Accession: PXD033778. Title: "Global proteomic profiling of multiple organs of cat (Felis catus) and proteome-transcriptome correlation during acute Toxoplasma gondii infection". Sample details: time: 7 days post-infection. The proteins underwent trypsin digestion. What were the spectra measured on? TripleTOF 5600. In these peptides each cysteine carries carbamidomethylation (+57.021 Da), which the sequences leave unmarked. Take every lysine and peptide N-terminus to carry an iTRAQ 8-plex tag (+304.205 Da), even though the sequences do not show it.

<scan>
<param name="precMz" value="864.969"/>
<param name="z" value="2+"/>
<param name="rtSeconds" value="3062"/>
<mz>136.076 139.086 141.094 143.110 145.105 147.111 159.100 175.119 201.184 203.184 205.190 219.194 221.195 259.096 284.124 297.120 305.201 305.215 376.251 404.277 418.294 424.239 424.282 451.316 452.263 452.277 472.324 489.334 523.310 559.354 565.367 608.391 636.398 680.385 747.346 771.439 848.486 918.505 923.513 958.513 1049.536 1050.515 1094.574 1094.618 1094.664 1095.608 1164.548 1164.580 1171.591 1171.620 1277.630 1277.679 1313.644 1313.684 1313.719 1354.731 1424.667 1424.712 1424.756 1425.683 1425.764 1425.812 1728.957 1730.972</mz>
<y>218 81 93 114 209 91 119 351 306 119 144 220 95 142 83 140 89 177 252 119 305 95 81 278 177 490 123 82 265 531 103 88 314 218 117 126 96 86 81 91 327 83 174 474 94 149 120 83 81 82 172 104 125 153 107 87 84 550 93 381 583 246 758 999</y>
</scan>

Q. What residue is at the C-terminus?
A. R = arginine.

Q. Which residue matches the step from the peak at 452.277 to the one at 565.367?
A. The gap equals 113.090 and corresponds to leucine or isoleucine (L/I), which has a residue mass of 113.084.

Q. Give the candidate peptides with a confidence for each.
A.
1. FIDMFPDASLIR | secure

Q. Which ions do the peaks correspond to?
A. 175.119 y1 | 559.354 y5 | 771.439 y7 | 918.505 y8 | 1049.536 y9 | 1164.580 y10 | 1277.679 y11 | 452.277 b1 | 565.367 b2 | 680.385 b3 | 958.513 b5 | 424.282 a1 | 305.215 intact tag

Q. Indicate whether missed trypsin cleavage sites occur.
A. The peptide contains none.

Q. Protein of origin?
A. ATP-dependent RNA helicase SUPV3L1, mitochondrial (SUPV3L1, A0ABI7Y7G0), residues 648 to 659.

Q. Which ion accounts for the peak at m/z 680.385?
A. m/z 680.385 is assigned as b3, that is, the first 3 residues (FID), charge 1+.

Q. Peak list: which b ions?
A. b1, b2, b3 and b5.